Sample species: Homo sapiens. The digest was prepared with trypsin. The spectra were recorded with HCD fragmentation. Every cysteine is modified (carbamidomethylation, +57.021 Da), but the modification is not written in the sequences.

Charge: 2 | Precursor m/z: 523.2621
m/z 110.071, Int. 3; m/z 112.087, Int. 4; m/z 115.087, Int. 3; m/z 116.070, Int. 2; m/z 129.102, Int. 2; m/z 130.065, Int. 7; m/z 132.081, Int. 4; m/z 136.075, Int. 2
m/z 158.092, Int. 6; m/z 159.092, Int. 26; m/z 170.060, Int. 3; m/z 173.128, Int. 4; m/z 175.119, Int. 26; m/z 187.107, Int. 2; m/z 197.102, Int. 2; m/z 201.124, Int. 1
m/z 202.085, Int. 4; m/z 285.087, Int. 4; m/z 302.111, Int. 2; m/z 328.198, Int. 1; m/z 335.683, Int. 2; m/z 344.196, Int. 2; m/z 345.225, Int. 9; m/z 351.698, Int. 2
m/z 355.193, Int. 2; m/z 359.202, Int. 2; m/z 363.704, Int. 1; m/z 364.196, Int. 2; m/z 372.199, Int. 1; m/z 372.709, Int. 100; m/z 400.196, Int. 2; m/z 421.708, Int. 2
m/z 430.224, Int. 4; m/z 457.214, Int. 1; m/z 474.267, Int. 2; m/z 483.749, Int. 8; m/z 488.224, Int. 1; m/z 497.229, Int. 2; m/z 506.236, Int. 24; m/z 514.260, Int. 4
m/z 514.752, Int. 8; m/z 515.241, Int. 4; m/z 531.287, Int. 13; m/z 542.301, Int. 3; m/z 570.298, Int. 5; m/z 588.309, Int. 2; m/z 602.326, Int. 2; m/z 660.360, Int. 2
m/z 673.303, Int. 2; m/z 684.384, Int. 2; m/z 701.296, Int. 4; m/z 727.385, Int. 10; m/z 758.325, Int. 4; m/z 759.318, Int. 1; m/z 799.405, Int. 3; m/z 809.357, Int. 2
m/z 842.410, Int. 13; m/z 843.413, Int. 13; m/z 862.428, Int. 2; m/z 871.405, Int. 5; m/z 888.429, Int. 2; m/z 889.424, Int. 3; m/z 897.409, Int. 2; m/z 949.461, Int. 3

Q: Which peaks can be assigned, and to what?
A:
175.119: y1
345.225: y3
474.267: y4
531.287: y5
344.196: y6++
372.709: y7++
430.224: y8++
302.111: b2
515.241: b4
701.296: b6
758.325: b7
871.405: b8
158.092: y1-NH3
328.198: y3-NH3
335.683: y6-NH3++
727.385: y7-NH3
363.704: y7-H2O++
364.196: y7-NH3++
842.410: y8-NH3
421.708: y8-NH3++
497.229: b4-H2O
673.303: a6
843.413: a8
514.260: precursor-H2O++
514.752: precursor-NH3++
400.196: GRGE internal
112.087: immonium R-NH3
159.092: immonium W

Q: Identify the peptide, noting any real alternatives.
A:
1. WDGRGEGLR (prob. 99%)

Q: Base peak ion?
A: That's y7++ at m/z 372.709, in other words the last 7 residues (GRGEGLR), charge 2+.

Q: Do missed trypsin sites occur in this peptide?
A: Yes, 1: after R4.

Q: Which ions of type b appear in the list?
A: b2, b4, b6, b7 and b8.

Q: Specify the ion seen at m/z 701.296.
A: That's b6 at m/z 701.296, in other words the first 6 residues (WDGRGE), charge 1+.